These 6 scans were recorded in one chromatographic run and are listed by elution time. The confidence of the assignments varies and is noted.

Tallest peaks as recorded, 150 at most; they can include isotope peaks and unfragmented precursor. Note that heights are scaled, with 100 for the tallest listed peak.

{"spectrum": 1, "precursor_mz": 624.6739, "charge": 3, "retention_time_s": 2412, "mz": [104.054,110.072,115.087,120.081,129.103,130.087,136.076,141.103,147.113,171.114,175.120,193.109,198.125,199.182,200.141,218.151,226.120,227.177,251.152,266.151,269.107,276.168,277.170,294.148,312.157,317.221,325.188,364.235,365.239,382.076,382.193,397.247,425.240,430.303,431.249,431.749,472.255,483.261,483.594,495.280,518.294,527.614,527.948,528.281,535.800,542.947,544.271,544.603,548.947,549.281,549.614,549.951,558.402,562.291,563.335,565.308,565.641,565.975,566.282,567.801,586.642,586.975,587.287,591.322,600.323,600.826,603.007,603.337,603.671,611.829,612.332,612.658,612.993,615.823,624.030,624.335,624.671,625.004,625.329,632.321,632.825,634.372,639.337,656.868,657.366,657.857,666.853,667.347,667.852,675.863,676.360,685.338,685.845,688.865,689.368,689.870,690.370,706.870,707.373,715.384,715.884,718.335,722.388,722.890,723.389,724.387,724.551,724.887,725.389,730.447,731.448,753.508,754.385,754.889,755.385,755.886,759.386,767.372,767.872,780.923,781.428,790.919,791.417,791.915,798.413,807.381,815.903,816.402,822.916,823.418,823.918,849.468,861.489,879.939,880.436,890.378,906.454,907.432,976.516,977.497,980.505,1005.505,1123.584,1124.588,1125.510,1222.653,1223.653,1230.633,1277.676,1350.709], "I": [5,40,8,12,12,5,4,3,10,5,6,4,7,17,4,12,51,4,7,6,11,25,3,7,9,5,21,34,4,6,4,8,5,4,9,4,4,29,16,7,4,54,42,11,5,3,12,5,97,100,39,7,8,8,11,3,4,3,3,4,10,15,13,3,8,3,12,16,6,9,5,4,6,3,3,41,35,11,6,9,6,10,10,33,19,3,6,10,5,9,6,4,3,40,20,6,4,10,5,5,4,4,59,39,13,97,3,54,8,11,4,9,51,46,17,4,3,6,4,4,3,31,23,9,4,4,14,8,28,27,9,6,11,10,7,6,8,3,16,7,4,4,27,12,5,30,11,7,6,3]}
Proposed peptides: {"LLHMLEM(ox)LAERLETR isolated at M+1": "firm"}
Monoisotopic mass: 1869.9805 Da
From protein: Tetratricopeptide repeat protein (DVU_1843, Q72AZ7)
Location: 300-314
Peaks accounted for: y13+++ iso1 = 549.281; y13+++ = 548.947; y12-CH4SO++ = 722.388; y12++ = 754.385; y12++ iso1 = 754.889; prec+++ = 624.335; H immonium = 110.072; y11++ = 688.865; y12-CH4SO++ iso1 = 722.890; y13+++ iso2 = 549.614; prec+++ iso1 = 624.671; b3 = 364.235; y11-CH4SO++ = 656.868; y13-CH4SO++ = 790.919; y13++ = 822.916; y13++ iso1 = 823.418; y2 = 276.168; y13-CH4SO++ iso1 = 791.417; y11++ iso1 = 689.368; y11-CH4SO++ iso1 = 657.366; y12++ iso2 = 755.385; a2 = 199.182; prec-CH4SO+++ iso1 = 603.337; y14+++ iso1 = 586.975; y12-CH4SO++ iso2 = 723.389; prec-CH4SO+++ = 603.007; prec+++ iso2 = 625.004; ERLE internal = 528.281; y14+++ = 586.642; y10++ = 632.321; y13-CH4SO++ iso2 = 791.915; y13++ iso2 = 823.918; y10-CH4SO++ = 600.323; b4 = 495.280; y13+++ iso3 = 549.951; y1 = 175.120; y11++ iso2 = 689.870; prec-CH4SO+++ iso2 = 603.671; y10++ iso1 = 632.825; y9-CH4SO++ = 535.800; M immonium = 104.054; LHM internal = 382.193; b3 iso1 = 365.239; y11++ iso3 = 690.370; b13++ = 798.413; y4 = 518.294; y12++ iso3 = 755.886; b2 = 227.177; y9++ = 567.801; y10-CH4SO++ iso1 = 600.826; y2 iso1 = 277.170

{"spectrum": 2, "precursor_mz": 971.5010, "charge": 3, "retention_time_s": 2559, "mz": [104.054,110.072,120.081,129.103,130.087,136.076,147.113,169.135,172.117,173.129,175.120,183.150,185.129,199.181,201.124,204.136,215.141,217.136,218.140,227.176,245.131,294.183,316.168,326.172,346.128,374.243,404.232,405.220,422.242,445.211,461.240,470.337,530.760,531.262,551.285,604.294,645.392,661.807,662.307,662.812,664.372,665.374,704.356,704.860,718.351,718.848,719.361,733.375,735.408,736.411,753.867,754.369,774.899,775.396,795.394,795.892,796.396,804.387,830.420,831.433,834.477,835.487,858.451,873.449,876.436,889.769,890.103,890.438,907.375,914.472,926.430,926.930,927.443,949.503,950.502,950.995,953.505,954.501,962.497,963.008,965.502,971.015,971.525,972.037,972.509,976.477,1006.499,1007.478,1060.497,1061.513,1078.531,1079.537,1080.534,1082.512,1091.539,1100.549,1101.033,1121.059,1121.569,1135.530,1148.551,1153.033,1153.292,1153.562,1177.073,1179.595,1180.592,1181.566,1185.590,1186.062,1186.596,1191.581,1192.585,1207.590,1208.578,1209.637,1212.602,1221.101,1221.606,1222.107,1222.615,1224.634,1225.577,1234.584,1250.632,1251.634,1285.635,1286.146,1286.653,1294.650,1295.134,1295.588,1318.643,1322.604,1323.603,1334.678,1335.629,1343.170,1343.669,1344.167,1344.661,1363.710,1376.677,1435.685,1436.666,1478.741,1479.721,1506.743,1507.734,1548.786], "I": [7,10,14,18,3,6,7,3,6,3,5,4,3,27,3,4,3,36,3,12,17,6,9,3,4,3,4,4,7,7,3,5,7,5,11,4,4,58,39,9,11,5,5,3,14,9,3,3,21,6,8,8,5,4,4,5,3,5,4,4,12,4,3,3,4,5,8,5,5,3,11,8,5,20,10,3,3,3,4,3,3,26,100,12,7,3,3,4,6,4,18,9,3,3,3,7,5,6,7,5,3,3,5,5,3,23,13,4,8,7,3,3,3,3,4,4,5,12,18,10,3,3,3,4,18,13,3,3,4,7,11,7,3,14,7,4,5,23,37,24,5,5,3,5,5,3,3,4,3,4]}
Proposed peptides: {"LLPFAETQRTEFDIATEDVALEQFK isolated at M+1": "firm"}
Monoisotopic mass: 2910.4651 Da
From protein: DUF748 domain-containing protein (DVU_0961, Q72DG8)
Location: 230-254
Peaks accounted for: y23++ iso1 = 1343.669; PF-CO internal = 217.136; a2 = 199.181; y23++ iso2 = 1344.167; y10 = 1179.595; y23++ = 1343.170; y6 = 735.408; y8 = 949.503; y1-H2O = 129.103; y21++ iso1 = 1221.606; y11 = 1250.632; PF internal = 245.131; F immonium = 120.081; y10 iso1 = 1180.592; y11 iso1 = 1251.634; b2 = 227.176; y7 = 834.477; y21++ = 1221.101; y4 = 551.285; y5 = 664.372; y21++ iso2 = 1222.107; y8 iso1 = 950.502; PFA internal = 316.168; y20++ = 1185.590; y22++ = 1294.650; y3 = 422.242; y1 = 147.113; y19++ iso1 = 1121.569; PFAE internal = 445.211; y6 iso1 = 736.411; y19++ = 1121.059; y2 = 294.183; y23++ iso3 = 1344.661; y21-NH3++ = 1212.602; b13++ = 774.899; y5 iso1 = 665.374; y12 = 1363.710; b13++ iso1 = 775.396; y7 iso1 = 835.487; TED internal = 346.128; y3-H2O = 404.232; y22-H2O++ iso2 = 1286.653; y3-NH3 = 405.220; b13 = 1548.786; y1-NH3 = 130.087; prec-NH3+++ = 965.502; y22-H2O++ iso1 = 1286.146; y22-H2O++ = 1285.635; y20-NH3++ = 1177.073; PF-CO internal iso1 = 218.140; b15-NH3++ = 858.451; y17++ = 1006.499; y21++ iso3 = 1222.615; IA internal = 185.129; y13 = 1478.741

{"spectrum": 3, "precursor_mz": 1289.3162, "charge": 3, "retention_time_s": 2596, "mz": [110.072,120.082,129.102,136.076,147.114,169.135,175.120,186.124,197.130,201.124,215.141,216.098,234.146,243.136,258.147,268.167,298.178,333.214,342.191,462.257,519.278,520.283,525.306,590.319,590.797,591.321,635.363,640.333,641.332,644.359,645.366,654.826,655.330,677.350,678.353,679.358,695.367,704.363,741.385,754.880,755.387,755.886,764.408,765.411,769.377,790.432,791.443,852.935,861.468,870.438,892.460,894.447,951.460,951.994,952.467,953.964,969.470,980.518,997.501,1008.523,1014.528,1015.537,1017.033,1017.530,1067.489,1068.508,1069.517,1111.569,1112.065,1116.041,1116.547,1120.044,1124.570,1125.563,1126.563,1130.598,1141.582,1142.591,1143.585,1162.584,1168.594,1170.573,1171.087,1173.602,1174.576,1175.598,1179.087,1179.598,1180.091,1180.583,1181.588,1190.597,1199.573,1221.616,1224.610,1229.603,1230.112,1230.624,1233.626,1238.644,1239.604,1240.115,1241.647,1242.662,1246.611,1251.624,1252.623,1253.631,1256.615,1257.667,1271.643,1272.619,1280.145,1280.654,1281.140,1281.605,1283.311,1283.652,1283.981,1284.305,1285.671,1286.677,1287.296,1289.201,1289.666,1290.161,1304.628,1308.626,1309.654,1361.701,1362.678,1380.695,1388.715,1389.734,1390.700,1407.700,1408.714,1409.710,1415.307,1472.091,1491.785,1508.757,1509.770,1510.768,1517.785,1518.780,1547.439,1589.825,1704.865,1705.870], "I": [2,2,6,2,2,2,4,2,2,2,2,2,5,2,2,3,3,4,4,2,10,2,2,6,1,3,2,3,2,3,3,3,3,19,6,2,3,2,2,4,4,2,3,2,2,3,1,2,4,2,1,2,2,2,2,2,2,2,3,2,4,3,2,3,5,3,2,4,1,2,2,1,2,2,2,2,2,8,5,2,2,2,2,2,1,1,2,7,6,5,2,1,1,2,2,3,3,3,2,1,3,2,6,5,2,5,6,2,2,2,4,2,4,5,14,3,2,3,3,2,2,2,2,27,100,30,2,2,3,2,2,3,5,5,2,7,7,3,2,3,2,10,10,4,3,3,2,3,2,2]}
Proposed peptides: {"ANRPPVEGMDLAGVTPVTNLDEAEFVQH(ox)AISAGEVSK isolated at M+1": "firm"}
Monoisotopic mass: 3863.9000 Da
From protein: Pyridine nucleotide-disulfide oxidoreductase (DVU_3212, Q726E1)
Location: 124-160
Peaks accounted for: y7 = 677.350; b15 = 1508.757; y5 = 519.278; b15 iso1 = 1509.770; y11 = 1142.591; b14 = 1407.700; y22++ iso1 = 1179.598; b14 iso1 = 1408.714; y12 = 1241.647; y7 iso1 = 678.353; y1-H2O = 129.102; b12 iso1 = 1252.623; y22++ iso2 = 1180.091; y6 = 590.319; y22++ iso3 = 1180.583; b10 = 1067.489; y2 = 234.146; y11 iso1 = 1143.585; y13 = 1388.715; b12 = 1251.624; b15 iso2 = 1510.768; b3 = 342.191; y10 = 1014.528; b15++ iso1 = 755.387; y9 = 861.468; y3 = 333.214; b15++ = 754.880; b13++ = 654.826; y10 iso1 = 1015.537; y23++ iso1 = 1230.112; y23++ = 1229.603; y23++ iso2 = 1230.624; b20++ iso1 = 1017.530; PVTNLD internal = 640.333; prec-NH3+++ iso2 = 1283.981; VTP internal = 298.178; y14 = 1517.785; y14 iso1 = 1518.780; y8 = 790.432; b13++ iso1 = 655.330; y10-NH3 = 997.501; b7 = 764.408; b14 iso2 = 1409.710; prec-NH3+++ iso1 = 1283.652; y6 iso1 = 591.321; prec-NH3+++ iso3 = 1284.305; y11-NH3 = 1125.563; PVTNL internal = 525.306; b12 iso2 = 1253.631; b13 = 1308.626; y5 iso1 = 520.283; VT internal = 201.124; b7 iso1 = 765.411; b17 iso1 = 1705.870; b6 = 635.363; b14-NH3 = 1390.700; b14++ = 704.363; b20-NH3++ = 1008.523; y4 = 462.257; prec-NH3+++ = 1283.311; F immonium = 120.082; PV internal = 197.130; y22++ = 1179.087; b17 = 1704.865; y12-NH3 = 1224.610; b12-H2O = 1233.626; y11-NH3 iso1 = 1126.563; PV-CO internal = 169.135; y11-H2O = 1124.570; y1 = 147.114; b15++ iso2 = 755.886; GVT internal = 258.147; b18-H2O++ = 894.447; b9 = 952.467; TN internal = 216.098; H immonium = 110.072; b11-H2O = 1162.584; y7 iso2 = 679.358; b20++ = 1017.033; y22-NH3++ = 1170.573; PVTNLD internal iso1 = 641.332; b17++ = 852.935; b23++ = 1174.576; b11++ = 590.797

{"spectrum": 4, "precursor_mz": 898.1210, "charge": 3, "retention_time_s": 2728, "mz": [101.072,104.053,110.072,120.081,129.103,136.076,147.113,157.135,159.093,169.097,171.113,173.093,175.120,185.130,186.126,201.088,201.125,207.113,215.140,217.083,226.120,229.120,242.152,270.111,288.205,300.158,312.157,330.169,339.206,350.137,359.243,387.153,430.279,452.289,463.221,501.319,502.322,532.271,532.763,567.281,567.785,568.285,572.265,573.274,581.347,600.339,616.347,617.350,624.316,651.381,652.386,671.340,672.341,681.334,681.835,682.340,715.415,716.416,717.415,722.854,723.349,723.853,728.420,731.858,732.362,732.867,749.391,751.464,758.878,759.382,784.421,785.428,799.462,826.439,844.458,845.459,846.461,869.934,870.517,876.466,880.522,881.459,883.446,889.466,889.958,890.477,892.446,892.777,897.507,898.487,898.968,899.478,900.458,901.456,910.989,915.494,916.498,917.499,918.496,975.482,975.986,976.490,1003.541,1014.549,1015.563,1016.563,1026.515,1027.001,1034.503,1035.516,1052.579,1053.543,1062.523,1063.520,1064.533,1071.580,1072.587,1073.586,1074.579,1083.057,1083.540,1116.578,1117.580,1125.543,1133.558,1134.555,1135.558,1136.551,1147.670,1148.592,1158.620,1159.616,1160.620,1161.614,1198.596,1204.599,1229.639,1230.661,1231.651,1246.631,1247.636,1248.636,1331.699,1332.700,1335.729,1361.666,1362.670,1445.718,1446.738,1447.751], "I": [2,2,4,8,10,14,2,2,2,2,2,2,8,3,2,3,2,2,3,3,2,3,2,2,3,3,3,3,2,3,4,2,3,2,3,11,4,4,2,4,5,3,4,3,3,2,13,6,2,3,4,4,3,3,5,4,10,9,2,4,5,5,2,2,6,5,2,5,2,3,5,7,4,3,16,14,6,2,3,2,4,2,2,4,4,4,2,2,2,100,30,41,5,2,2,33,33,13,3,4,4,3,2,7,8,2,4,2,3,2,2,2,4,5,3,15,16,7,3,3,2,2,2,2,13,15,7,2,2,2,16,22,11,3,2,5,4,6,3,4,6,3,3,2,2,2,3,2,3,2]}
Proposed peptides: {"VGDDGKVLDYAIDTASGVAEVDAAALR isolated at M+1": "firm"}
Monoisotopic mass: 2690.3399 Da
From protein: TonB family protein (DVU_3102, Q726K5)
Location: 140-166
Peaks accounted for: y9 iso1 = 916.498; y9 = 915.494; y12 iso1 = 1159.616; y11 iso1 = 1072.587; y12 = 1158.620; y8 = 844.458; b11 iso1 = 1134.555; y11 = 1071.580; y8 iso1 = 845.459; Y immonium = 136.076; y9 iso2 = 917.499; y6 = 616.347; b11 = 1133.558; y5 = 501.319; y12 iso2 = 1160.620; y7 = 715.415; a2 = 129.103; y7 iso1 = 716.416; y1 = 175.120; b8 iso1 = 785.428; b11 iso2 = 1135.558; y10 = 1014.549; y11 iso2 = 1073.586; b14++ iso1 = 732.362; b12 iso1 = 1247.636; y6 iso1 = 617.350; y8 iso2 = 846.461; b10 iso1 = 1063.520; b14-NH3++ = 723.349; b11++ iso1 = 567.785; b14++ iso2 = 732.867; b8 = 784.421; b14-NH3++ iso1 = 723.853; b13++ iso1 = 681.835; y5 iso1 = 502.322; b7 = 671.340; b6 = 572.265; b10 = 1062.523; b14-H2O++ = 722.854; b12 = 1246.631; b11++ = 567.281; b13++ iso2 = 682.340; y3 = 359.243; y13 = 1229.639; b15-NH3++ iso1 = 759.382; b12 iso2 = 1248.636; DT internal = 217.083; LDYA internal = 463.221; b10 iso2 = 1064.533; AI internal = 185.130; b7 iso1 = 672.341; IDT-H2O internal = 312.157; b13++ = 681.334; y9 iso3 = 918.496; LD internal = 229.120; y12 iso3 = 1161.614; b11++ iso2 = 568.285; b13 iso1 = 1362.670; IDT internal = 330.169; AE internal = 201.088; y2 = 288.205; y4 = 430.279; y8-H2O = 826.439; DYA internal = 350.137; y6-NH3++ = 300.158; b11 iso3 = 1136.551; b14++ = 731.858; b4 = 387.153; y7 iso2 = 717.415; GK internal = 186.126; y15 = 1445.718; AI-CO internal = 157.135; b13 = 1361.666; TA internal = 173.093; LD-CO internal = 201.125; b15-NH3++ = 758.878; VA internal = 171.113

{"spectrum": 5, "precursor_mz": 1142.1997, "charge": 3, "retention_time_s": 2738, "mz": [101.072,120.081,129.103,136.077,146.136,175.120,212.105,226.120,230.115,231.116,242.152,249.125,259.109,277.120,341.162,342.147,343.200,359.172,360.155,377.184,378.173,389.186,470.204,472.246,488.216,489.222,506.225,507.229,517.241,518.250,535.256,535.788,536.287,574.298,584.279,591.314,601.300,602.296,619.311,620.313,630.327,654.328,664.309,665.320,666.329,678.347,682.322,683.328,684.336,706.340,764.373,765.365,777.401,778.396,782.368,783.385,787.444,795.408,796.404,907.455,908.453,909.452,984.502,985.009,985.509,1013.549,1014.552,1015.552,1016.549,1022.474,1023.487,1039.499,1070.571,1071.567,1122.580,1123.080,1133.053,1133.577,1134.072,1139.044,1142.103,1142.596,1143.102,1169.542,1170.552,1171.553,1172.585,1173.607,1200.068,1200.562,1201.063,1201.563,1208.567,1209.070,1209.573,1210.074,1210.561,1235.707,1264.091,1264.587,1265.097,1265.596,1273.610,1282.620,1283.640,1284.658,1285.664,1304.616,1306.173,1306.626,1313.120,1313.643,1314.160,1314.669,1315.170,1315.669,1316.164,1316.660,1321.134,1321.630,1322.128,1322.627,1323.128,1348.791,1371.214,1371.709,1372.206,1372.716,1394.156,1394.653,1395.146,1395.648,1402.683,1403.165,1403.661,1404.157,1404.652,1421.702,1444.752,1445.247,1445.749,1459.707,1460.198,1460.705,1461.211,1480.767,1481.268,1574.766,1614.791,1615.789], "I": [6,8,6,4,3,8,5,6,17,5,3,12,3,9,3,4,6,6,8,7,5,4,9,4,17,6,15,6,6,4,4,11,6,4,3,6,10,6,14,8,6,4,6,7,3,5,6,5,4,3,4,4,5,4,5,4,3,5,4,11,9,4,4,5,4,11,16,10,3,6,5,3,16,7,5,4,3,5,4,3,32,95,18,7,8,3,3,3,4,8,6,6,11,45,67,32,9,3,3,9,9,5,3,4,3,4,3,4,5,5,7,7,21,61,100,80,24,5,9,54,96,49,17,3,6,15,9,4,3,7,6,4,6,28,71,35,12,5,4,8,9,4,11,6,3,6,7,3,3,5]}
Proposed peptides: {"EFTQIYPQPGWVEHN(deam)ANEIFDTQSWVMR isolated at M+1": "tentative", "EFTQIYPQPGWVEHNAN(deam)EIFDTQSWVMR isolated at M+1": "speculative", "EFTQIYPQ(deam)PGWVEHNANEIFDTQSWVMR isolated at M+1": "speculative"}
From protein: Glycerol kinase (glpK, Q726H4)
Location: 33-60
Peaks accounted for (best match): y22++ iso1 = 1322.128; y23++ iso1 = 1403.661; y20++ iso1 = 1209.573; y22++ = 1321.630; y22++ iso2 = 1322.627; y20++ = 1209.070; y23++ iso2 = 1404.157; y20++ iso2 = 1210.074; y23++ = 1403.165; b4-H2O = 488.216; y22++ iso3 = 1323.128; b4 = 506.225; b5 = 619.311; y23++ iso3 = 1404.652; a2 = 249.125; y7 = 907.455; y24++ iso1 = 1460.198; b5-H2O = 601.300; y21-NH3++ iso1 = 1265.097; y7 iso1 = 908.453; y21-NH3++ = 1264.587; b2 = 277.120; y1 = 175.120; b3-H2O = 360.155; y20-NH3++ = 1200.562; y9 iso1 = 1170.552; b5 iso1 = 620.313; F immonium = 120.081; FTQ internal = 377.184; y11-NH3 = 1394.653; y9 = 1169.542; y22-NH3++ = 1313.120; y24++ iso2 = 1460.705; b4 iso1 = 507.229; TQI internal = 343.200; y4 = 591.314; b4-H2O iso1 = 489.222; y20-NH3++ iso1 = 1201.063; Q immonium = 101.072; b5-NH3 = 602.296; y8 = 1022.474; FTQ-H2O internal = 359.172; y20-NH3++ iso2 = 1201.563; b3 = 378.173; b6 = 782.368; y8 iso1 = 1023.487; y5 = 678.347; y21-NH3++ iso2 = 1265.596; Y immonium = 136.077; y24++ = 1459.707; y7 iso2 = 909.452; y20-H2O++ = 1200.068; b6-H2O = 764.373; y10 = 1282.620; YPQ internal = 389.186; y11-NH3 iso1 = 1395.648; b6-NH3 = 765.365; y21-H2O++ = 1264.091; y9 iso2 = 1171.553; y23-H2O++ = 1394.156; PGW internal = 341.162; y24++ iso3 = 1461.211; b2-H2O = 259.109; y11++ = 706.340

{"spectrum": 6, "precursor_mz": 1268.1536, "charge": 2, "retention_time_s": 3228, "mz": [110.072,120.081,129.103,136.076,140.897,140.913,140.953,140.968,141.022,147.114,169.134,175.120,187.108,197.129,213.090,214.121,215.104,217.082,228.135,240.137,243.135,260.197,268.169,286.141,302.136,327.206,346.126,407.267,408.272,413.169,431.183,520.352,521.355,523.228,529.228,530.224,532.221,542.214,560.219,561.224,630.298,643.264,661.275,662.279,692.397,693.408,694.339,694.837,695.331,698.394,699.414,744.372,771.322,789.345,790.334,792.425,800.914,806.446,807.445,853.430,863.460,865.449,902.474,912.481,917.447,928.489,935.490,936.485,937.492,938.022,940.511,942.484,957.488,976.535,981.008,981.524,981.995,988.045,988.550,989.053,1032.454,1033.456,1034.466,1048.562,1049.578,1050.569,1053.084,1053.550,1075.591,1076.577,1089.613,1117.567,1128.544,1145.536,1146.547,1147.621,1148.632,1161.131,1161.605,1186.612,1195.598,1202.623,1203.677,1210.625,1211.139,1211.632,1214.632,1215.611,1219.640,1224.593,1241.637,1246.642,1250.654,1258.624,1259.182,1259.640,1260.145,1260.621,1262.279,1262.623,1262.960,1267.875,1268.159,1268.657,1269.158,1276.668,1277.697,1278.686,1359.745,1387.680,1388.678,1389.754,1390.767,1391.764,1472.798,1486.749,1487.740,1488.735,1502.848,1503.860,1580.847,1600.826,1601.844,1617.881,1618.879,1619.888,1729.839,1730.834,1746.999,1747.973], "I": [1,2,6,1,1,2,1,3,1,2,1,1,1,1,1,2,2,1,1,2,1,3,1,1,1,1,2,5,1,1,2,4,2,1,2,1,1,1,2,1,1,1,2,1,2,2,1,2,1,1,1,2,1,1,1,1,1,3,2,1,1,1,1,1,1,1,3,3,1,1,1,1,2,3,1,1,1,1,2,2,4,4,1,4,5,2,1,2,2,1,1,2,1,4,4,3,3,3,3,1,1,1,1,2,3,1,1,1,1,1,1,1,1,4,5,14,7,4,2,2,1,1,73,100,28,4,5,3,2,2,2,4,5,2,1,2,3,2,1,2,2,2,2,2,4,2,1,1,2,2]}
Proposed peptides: {"DVSEETQKDIIEVLENGDIFLK isolated at M+1": "firm"}
Monoisotopic mass: 2533.2799 Da
From protein: Type-2 serine--tRNA ligase (serS, O30520)
Location: 14-35
Peaks accounted for: y11-NH3 = 1259.640; y1-H2O = 129.103; y3 = 407.267; y12 iso1 = 1390.767; b10 iso1 = 1146.547; y9 = 1048.562; y4 = 520.352; b10 = 1145.536; b9 = 1032.454; y11 = 1276.668; b9 iso1 = 1033.456; y14 iso1 = 1618.879; b11 = 1258.624; y12 = 1389.754; y7 = 806.446; y2 = 260.197; y8 = 935.490; y8 iso1 = 936.485; b13 iso1 = 1487.740; y10 iso1 = 1148.632; y10 = 1147.621; F immonium = 120.081; y13 iso1 = 1503.860; y1 = 147.114; y7 iso1 = 807.445; b5 = 560.219; b12 = 1387.680; y14 iso2 = 1619.888; b12 iso1 = 1388.678; b6 = 661.275; y12 iso2 = 1391.764; y6 = 692.397; y14 = 1617.881; b13 = 1486.749; b13 iso2 = 1488.735; y4 iso1 = 521.355; y17++ iso1 = 988.550; y14-NH3 = 1600.826; b2 = 215.104; b4 = 431.183; y17++ iso2 = 989.053; b12++ iso1 = 694.837; SEE internal = 346.126; SE internal = 217.082; b7 = 789.345; y13 = 1502.848; y8 iso2 = 937.492; y3 iso1 = 408.272; b4-H2O = 413.169; b7-H2O = 771.322; b5 iso1 = 561.224; b12++ = 694.339; IE internal = 243.135; b5-H2O = 542.214; b6-H2O = 643.264; a2 = 187.108; b6 iso1 = 662.279; b9 iso2 = 1034.466; GDI internal = 286.141; b3 = 302.136; y17++ = 988.045

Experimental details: The study covers Nitratidesulfovibrio vulgaris str. Hildenborough and Methanococcus maripaludis S2. Conditions of this sample: material: whole cells; medium: CCMA medium, anaerobic, 37 °C; time: stationary phase. Proteolytic enzyme: trypsin. Instrument used: Orbitrap Exploris 480. Fragmentation used: HCD.